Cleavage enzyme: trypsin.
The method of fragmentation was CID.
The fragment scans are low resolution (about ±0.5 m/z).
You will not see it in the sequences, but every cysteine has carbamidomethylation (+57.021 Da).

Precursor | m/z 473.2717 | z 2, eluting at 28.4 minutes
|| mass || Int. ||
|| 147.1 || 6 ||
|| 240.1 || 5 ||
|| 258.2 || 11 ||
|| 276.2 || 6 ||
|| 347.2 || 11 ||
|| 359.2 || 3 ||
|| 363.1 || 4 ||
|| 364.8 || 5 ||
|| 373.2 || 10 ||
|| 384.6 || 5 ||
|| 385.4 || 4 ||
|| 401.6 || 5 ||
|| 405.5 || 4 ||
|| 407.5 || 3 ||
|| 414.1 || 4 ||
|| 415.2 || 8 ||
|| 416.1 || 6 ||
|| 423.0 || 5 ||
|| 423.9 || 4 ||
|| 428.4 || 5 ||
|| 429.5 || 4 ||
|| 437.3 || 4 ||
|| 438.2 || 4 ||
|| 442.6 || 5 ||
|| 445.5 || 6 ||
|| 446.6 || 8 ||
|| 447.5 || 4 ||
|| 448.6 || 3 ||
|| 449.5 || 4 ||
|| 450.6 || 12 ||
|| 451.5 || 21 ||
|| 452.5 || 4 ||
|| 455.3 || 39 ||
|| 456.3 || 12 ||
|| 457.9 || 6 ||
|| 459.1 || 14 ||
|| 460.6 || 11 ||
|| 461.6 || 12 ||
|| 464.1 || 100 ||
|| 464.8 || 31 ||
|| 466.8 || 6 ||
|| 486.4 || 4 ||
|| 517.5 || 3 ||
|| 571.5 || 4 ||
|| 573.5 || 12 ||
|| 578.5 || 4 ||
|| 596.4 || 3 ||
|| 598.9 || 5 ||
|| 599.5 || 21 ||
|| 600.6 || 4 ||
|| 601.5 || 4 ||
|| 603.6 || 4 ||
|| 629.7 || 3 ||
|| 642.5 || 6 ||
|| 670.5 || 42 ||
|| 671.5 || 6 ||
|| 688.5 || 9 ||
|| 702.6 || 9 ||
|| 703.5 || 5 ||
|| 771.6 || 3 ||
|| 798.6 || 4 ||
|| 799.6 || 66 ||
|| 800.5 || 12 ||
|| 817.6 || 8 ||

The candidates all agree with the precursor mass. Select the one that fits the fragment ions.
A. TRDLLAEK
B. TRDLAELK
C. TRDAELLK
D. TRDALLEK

(A)
How many b and y ions match? 13 for A, 9 for B, 7 for C and 9 for D.

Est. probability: 99%
Fragment ions:
  147.1 y(1)
  276.2 y(2)
  347.2 y(3)
  460.6 y(4)
  573.5 y(5)
  688.5 y(6)
  258.2 b(2)
  373.2 b(3)
  486.4 b(4)
  599.5 b(5)
  670.5 b(6)
  799.6 b(7)
  464.1 prec-H2O++
  600.6 b(5) 13C
  800.5 b(7) 13C